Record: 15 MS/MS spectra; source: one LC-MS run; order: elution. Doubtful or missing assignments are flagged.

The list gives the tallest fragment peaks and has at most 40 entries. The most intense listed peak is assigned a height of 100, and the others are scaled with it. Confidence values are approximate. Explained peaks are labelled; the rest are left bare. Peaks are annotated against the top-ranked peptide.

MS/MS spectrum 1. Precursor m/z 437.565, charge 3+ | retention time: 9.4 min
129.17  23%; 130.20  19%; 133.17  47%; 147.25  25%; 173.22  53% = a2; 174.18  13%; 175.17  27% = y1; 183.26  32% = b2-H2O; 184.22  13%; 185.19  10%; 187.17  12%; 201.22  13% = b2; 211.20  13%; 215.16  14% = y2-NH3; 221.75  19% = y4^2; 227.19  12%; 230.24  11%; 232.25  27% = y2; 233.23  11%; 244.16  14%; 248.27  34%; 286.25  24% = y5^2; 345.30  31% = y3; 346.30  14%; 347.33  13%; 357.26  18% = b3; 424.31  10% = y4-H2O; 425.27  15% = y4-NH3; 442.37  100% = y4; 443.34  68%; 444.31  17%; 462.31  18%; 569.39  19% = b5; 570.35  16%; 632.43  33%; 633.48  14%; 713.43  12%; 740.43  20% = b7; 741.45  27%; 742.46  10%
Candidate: TVRPDNGEPIGR (secure, 99%)
Calculated mass: 1309.6739 Da; Share of listed intensity explained: 46%; Bonds covered: 8 of 11; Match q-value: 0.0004

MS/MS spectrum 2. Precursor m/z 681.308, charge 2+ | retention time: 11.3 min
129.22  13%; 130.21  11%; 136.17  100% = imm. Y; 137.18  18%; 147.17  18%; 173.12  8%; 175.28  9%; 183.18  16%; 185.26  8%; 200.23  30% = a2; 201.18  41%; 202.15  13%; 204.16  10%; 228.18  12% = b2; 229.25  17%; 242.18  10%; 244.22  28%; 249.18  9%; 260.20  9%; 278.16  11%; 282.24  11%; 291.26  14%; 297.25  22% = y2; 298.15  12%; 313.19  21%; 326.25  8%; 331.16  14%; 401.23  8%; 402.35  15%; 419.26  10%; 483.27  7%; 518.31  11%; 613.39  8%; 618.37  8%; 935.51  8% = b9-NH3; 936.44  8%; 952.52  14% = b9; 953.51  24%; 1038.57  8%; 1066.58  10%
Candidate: NLNQHSGSNLYD (uncertain, 55%)

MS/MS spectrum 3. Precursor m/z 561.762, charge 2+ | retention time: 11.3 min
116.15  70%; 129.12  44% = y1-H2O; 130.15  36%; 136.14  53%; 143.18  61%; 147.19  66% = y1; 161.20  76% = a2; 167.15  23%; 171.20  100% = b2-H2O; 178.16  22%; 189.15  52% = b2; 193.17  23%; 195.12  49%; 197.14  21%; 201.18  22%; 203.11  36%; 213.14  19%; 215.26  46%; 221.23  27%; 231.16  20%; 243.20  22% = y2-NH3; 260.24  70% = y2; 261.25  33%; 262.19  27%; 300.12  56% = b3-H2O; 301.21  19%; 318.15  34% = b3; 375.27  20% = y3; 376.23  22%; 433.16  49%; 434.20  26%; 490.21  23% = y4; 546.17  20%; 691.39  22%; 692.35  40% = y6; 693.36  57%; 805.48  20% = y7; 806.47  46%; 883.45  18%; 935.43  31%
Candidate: STELSDDDIK (secure, 99%)
Calculated mass: 1121.5088 Da; Share of listed intensity explained: 41%; Bonds covered: 7 of 9; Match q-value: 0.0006

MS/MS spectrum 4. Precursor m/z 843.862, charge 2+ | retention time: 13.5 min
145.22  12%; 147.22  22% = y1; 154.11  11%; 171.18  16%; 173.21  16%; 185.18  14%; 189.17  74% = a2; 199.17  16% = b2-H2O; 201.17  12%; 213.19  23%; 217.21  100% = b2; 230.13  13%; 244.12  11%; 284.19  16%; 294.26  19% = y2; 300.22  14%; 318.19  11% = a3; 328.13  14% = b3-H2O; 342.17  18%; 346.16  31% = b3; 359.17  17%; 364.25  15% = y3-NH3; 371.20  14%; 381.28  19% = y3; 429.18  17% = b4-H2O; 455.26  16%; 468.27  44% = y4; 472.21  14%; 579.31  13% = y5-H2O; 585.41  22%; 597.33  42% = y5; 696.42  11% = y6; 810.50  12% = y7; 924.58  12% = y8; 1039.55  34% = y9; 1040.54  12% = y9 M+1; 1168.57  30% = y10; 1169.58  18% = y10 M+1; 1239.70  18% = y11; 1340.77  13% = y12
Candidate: SEETAEDNNVESSFK with an M+1 precursor (secure, 99%)
Calculated mass: 1684.7064 Da; Share of listed intensity explained: 70%; Bonds covered: 13 of 14; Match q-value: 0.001

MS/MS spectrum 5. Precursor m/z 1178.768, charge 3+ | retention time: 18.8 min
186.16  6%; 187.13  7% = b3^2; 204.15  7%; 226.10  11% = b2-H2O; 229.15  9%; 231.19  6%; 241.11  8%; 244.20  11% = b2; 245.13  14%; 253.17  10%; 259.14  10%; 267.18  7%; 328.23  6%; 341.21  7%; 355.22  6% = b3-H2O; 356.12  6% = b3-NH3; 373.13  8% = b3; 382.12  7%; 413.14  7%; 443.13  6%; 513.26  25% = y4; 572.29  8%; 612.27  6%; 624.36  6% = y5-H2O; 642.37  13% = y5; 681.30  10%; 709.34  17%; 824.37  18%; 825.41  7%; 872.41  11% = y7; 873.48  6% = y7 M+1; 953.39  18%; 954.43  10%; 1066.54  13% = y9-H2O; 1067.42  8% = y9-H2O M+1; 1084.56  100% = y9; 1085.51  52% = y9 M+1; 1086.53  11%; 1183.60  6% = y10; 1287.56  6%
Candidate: ENEDNKDDDDDEDADEEENNVPDTEEHDEL with an M+1 precursor (probable, 90%)
Calculated mass: 3532.2790 Da; Share of listed intensity explained: 57%; Bonds covered: 7 of 29; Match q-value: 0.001

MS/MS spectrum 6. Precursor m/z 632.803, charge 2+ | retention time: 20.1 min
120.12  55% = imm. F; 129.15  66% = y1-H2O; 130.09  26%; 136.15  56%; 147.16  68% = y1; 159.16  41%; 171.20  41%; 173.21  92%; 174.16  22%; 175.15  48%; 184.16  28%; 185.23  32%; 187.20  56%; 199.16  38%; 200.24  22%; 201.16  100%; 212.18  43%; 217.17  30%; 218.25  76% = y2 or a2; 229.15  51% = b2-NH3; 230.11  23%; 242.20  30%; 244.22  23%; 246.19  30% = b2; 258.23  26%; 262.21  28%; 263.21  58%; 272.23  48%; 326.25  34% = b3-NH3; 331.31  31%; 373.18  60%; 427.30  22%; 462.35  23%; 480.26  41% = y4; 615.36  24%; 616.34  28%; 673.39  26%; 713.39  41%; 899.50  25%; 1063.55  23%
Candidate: MNPNNTIFDAK (probable, 90%)
Calculated mass: 1263.5918 Da; Share of listed intensity explained: 26%; Bonds covered: 3 of 10; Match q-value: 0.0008

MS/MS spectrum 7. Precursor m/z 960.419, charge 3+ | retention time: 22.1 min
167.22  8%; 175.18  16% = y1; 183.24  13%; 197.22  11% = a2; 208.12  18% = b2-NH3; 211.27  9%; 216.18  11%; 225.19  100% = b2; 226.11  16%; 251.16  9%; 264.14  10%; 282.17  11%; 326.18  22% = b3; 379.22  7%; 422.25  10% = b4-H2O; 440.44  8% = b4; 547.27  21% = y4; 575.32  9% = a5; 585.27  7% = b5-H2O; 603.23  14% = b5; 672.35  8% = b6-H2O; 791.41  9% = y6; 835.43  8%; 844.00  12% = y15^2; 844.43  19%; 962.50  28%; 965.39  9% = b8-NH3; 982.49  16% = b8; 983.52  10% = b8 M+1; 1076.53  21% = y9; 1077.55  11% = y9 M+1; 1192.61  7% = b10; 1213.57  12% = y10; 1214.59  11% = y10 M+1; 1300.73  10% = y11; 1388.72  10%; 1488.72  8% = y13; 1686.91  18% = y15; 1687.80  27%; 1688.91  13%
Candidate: SHTNYSYEPLPTTSSHDGLEDENER with an M+1 precursor (secure, 99%)
Calculated mass: 2877.2325 Da; Share of listed intensity explained: 67%; Bonds covered: 13 of 24; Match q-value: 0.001

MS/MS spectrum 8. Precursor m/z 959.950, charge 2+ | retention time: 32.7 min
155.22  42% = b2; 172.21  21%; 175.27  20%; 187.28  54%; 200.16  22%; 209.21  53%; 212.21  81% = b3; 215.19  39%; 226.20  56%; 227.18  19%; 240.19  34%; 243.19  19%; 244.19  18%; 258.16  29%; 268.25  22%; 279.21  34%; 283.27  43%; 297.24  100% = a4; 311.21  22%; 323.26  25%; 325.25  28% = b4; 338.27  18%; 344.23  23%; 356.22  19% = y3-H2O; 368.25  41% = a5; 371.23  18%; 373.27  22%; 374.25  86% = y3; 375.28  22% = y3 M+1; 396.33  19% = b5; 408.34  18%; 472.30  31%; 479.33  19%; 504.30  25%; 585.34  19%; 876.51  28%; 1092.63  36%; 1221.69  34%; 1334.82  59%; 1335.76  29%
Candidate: GPGIAQAQYNTDESIHAF (uncertain, 60%)

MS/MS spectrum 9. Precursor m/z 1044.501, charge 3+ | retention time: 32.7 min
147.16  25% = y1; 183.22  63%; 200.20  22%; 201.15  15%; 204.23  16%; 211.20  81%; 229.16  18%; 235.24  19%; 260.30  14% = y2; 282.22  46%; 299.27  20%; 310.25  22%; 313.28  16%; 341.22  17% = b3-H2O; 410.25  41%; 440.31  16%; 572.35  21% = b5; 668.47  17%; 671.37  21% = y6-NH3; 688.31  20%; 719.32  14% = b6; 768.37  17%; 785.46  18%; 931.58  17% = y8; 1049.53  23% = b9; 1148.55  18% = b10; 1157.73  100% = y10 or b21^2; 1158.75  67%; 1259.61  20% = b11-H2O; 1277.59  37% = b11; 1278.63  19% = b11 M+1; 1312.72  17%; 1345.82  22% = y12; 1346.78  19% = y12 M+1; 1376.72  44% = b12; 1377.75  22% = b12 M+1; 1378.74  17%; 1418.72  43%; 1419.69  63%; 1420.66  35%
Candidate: KDDNVM(+15.99)ESNVEVPLAQSTPENESNNIIK with an M+1 precursor (probable, 90%)
Calculated mass: 3129.4772 Da; Share of listed intensity explained: 39%; Bonds covered: 10 of 27; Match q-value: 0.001

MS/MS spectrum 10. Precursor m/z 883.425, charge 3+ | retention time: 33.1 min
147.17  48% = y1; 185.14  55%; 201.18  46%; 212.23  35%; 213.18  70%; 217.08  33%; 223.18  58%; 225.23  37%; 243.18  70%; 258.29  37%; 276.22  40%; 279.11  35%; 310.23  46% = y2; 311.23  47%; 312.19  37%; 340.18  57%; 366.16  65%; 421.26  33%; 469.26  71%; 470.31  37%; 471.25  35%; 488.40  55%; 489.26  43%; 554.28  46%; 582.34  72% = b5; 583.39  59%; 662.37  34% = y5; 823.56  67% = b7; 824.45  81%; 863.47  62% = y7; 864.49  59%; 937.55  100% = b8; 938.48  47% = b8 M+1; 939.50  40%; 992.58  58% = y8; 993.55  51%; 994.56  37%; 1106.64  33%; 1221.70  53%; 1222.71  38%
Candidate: IPNQELQNLGASYDIESNSHQYK (probable, 90%)
Calculated mass: 2647.2514 Da; Share of listed intensity explained: 26%; Bonds covered: 8 of 22; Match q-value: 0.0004

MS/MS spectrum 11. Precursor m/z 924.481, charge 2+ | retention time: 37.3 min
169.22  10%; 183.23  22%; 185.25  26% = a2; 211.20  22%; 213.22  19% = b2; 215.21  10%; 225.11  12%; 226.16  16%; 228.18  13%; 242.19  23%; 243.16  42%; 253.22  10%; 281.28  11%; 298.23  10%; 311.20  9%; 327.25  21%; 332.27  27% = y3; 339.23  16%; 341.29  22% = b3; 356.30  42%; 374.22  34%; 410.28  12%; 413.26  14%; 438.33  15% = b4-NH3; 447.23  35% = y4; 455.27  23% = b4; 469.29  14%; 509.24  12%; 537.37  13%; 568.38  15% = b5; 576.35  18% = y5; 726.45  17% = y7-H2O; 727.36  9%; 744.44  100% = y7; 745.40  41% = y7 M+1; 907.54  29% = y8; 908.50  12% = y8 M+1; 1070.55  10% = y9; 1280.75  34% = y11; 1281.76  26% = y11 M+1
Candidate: VLQNLPIYYPAEN(+0.98)GQK (secure, 98%)
Calculated mass: 1846.9465 Da; Share of listed intensity explained: 54%; Bonds covered: 10 of 15; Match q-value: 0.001

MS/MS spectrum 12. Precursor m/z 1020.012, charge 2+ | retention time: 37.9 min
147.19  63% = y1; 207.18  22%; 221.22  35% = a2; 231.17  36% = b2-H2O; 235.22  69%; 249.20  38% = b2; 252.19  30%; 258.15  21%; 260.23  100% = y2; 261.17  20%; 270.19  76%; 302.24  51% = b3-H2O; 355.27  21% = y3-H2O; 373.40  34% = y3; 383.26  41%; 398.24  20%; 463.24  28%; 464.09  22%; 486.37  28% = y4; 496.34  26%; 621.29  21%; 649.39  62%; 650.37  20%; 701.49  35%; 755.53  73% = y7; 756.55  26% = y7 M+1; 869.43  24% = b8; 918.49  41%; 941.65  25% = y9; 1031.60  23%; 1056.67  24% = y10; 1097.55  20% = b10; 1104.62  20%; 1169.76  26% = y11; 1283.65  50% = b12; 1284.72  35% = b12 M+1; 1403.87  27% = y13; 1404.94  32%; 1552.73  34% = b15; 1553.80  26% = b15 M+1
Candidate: FTAEGEPHLDGEPGDLILK with an M+1 precursor (secure, 99%)
Calculated mass: 2037.0055 Da; Share of listed intensity explained: 56%; Bonds covered: 10 of 18; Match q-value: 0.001

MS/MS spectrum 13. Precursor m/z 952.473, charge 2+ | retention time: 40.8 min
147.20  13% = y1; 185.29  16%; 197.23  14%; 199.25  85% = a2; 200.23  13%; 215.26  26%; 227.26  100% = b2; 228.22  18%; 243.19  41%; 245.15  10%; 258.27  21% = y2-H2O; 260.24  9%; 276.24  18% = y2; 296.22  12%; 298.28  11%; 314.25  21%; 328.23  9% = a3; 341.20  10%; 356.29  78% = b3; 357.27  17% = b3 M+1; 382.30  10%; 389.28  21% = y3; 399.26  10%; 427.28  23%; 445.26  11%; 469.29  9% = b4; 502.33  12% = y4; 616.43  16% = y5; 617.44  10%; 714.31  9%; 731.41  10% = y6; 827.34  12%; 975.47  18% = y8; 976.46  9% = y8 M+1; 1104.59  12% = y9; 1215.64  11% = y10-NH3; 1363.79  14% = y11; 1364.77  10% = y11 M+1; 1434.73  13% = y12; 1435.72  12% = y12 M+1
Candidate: LLEIAMQEDEDNLIEK with an M+1 precursor (secure, 99%)
Calculated mass: 1901.9292 Da; Share of listed intensity explained: 64%; Bonds covered: 12 of 15; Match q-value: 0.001

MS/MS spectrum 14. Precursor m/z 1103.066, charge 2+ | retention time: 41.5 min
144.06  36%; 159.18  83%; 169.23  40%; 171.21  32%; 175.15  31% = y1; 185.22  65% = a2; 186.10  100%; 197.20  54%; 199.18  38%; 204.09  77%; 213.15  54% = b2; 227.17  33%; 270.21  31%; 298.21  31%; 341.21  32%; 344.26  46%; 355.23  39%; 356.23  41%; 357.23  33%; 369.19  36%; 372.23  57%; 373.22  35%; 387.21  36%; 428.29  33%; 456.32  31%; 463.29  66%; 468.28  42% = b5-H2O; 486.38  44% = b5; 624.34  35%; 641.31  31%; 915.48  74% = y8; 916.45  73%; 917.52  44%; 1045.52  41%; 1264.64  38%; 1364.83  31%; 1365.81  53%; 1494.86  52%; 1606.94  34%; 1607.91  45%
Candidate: VLTTAILETSMEPVNTNTNR with an M+1 precursor (outside chance, 30%); VLTTAILETSMEPVNTN(+0.98)TNR (outside chance, 10%); VLTTAILETSMEPVN(+0.98)TNTNR (outside chance, 10%); VLTTAILETSMEPVNTNTN(+0.98)R (outside chance, 5%)
Deamidation and a 13C precursor both add about 1 Da.

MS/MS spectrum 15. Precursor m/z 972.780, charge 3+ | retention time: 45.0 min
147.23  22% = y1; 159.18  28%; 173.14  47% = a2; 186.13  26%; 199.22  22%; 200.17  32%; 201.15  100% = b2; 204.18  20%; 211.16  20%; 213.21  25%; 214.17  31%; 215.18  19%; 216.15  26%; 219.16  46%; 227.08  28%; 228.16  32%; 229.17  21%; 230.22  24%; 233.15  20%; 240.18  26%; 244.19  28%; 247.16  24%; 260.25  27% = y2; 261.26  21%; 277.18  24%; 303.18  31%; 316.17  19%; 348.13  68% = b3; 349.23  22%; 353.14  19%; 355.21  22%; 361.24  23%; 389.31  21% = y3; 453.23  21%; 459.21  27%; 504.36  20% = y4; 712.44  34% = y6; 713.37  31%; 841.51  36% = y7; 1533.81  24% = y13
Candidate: AEFVNLSSQQDYSEDTFIEHADELK with an M+1 precursor (probable, 90%)
Calculated mass: 2914.3145 Da; Share of listed intensity explained: 35%; Bonds covered: 9 of 24; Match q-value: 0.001

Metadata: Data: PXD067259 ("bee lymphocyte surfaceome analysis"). Sample: Apis mellifera. The sample: material: hemocytes; extract: cell-surface tryptic shaving peptides. Digest: trypsin. Peptides were fragmented with HCD and the spectra were recorded on Orbitrap Exploris 240. Fragments were measured at unit resolution, so match them within 0.5 m/z.